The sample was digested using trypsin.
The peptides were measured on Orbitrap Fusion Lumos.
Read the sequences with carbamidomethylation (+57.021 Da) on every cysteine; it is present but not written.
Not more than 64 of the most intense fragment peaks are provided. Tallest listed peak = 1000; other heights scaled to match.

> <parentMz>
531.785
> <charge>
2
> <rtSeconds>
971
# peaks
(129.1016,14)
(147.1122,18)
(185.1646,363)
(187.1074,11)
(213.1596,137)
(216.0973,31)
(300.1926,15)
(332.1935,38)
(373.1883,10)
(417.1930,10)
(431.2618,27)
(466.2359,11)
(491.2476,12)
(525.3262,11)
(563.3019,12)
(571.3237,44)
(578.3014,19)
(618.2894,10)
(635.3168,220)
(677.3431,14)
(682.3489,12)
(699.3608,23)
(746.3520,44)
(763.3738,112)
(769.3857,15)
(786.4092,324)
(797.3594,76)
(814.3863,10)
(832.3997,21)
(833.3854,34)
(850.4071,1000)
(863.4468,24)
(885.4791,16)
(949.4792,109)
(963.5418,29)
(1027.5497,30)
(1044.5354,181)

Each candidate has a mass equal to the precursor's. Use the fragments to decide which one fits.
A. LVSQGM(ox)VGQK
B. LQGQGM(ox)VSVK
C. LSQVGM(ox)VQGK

Option A: LVSQGM(ox)VGQK. Matching the b and y ions to the spectrum gives 10 for A, 2 for B and 6 for C.

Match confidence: 0.99
Fragment assignments:
mz,ion
129.1016,y1-H2O
147.1122,y1
185.1646,a2
187.1074,internal-VS
213.1596,b2
216.0973,internal-SQ
300.1926,b3
332.1935,y3
417.1930,y8-NH3++
431.2618,y4
466.2359,y9-H2O++
571.3237,y6-CH4SO
578.3014,y5
618.2894,y6-NH3
635.3168,y6
746.3520,y7-NH3
763.3738,y7
786.4092,y8-CH4SO
832.3997,y8-H2O
833.3854,y8-NH3
850.4071,y8
885.4791,y9-CH4SO
949.4792,y9